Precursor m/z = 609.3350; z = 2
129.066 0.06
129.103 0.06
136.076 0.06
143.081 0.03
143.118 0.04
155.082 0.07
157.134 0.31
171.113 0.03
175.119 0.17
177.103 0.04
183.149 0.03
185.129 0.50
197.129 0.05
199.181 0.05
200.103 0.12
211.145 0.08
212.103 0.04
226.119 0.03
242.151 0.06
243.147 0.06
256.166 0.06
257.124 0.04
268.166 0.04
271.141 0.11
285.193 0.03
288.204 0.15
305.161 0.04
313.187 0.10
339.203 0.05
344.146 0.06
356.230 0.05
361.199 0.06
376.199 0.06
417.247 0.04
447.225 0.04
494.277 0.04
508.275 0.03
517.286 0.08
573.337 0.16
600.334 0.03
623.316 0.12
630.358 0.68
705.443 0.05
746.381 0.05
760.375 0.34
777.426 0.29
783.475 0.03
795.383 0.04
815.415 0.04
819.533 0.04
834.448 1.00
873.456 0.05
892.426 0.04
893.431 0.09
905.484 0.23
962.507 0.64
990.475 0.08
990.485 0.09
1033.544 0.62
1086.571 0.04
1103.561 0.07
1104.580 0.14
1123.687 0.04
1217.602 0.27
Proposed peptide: LAAGAGFGGVELR
Confidence: very high, 99%
Alternatives: none found
Backbone bonds with an ion: 11 of 12 | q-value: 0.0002 | From protein: 3-dehydroshikimate dehydratase (asbF, A0ABY3Z6R1) | Protein positions: 9-21 | Taxon: Streptomyces rimosus | Residues the ladder does not order: G9-V10
Explained peaks: 129.066 [internal AG], 143.081 [internal AA], 157.134 [a2], 175.119 [y1], 185.129 [b2], 200.103 [internal AAG], 256.166 [b3], 257.124 [internal AGAG], 271.141 [internal AAGA], 285.193 [a4], 288.204 [y2], 313.187 [b4], 417.247 [y3], 508.275 [y11-18^2], 573.337 [y5], 600.334 [precursor-18^2], 630.358 [y6], 777.426 [y7], 834.448 [y8], 905.484 [y9], 962.507 [y10], 1033.544 [y11], 1086.571 [y12-18], 1104.580 [y12]

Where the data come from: The sample under study is from Streptomyces rimosus subsp. rimosus. Sample details: material: cells. The enzyme used for digestion was trypsin. Recorded on Q Exactive HF. Note that fragments of known charge are reported as if singly charged.